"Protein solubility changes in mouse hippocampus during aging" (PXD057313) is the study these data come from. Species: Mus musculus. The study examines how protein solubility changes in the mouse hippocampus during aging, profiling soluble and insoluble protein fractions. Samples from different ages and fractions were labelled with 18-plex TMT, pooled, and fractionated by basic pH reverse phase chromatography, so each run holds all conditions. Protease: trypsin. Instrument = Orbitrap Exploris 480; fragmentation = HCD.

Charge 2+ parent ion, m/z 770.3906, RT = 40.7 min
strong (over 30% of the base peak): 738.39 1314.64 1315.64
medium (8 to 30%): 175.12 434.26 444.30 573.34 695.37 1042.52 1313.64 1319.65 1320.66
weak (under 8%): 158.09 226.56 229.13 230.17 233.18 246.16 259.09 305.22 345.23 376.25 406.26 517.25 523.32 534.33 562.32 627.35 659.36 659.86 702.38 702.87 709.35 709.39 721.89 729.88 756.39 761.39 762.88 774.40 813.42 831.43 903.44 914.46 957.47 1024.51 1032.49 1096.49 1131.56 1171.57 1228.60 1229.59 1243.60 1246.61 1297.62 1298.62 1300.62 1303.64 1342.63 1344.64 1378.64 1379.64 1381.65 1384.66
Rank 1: (tmtpro)-EQM(ox)EEEVVAR
Probability: 99%
Modifications: a TMTpro tag on the N-terminus and oxidation on M3
Calculated monoisotopic mass: 1538.7571 Da
Cleavages seen: 9 of 9
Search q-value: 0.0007
Protein match: Myosin-14 (Myh14, Q6URW6)
Protein positions: 1371-1380
Taxon: Mus musculus
Residues whose order the peaks leave open: none
Identified fragments:
158.09	y(1)-NH3+
175.12	y(1)+
229.13	y(2)-NH3+
246.16	y(2)+
305.22	whole tag
345.23	y(3)+
406.26	a(1)+
434.26	b(1)+
444.30	y(4)+
534.33	a(2)+
562.32	b(2)+
573.34	y(5)+
702.38	y(6)+
709.35	b(3)+
738.39	prec-CH4SO++
761.39	prec-H2O++
774.40	b(4)-CH4SO+
813.42	y(7)-H2O+
831.43	y(7)+
903.44	b(5)-CH4SO+
914.46	y(8)-CH4SO+
1032.49	b(6)-CH4SO+
1042.52	y(9)-CH4SO+
1096.49	b(6)+
1131.56	b(7)-CH4SO+